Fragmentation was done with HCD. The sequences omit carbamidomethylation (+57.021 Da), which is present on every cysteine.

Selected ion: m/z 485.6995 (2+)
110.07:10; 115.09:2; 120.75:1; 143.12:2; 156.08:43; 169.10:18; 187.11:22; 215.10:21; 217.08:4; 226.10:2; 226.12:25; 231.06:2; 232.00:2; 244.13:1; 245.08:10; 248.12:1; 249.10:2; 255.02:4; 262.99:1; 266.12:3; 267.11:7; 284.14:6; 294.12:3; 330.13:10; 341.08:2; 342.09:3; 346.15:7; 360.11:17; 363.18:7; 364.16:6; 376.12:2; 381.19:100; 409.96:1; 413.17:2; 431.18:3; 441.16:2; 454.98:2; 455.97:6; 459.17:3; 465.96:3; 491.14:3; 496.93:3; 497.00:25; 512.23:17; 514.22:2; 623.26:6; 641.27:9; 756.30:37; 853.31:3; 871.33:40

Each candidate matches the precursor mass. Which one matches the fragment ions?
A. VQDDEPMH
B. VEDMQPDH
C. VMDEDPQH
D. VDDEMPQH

Choice D, VDDEMPQH.

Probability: 99%
Marked peaks:
* 110.07 = imm(H)
* 156.08 = y1
* 187.11 = a2
* 215.10 = b2
* 217.08 = DE-CO internal
* 226.12 = PQ internal
* 231.06 = DD internal
* 245.08 = DE internal
* 266.12 = y2-H2O
* 267.11 = y2-NH3
* 284.14 = y2
* 330.13 = b3
* 342.09 = DDE-H2O internal
* 360.11 = DDE internal
* 363.18 = y3-H2O
* 364.16 = y3-NH3
* 376.12 = DEM internal
* 381.19 = y3
* 431.18 = a4
* 441.16 = b4-H2O
* 459.17 = b4
* 491.14 = DDEM internal
* 512.23 = y4
* 623.26 = y5-H2O
* 641.27 = y5
* 756.30 = y6
* 853.31 = y7-H2O
* 871.33 = y7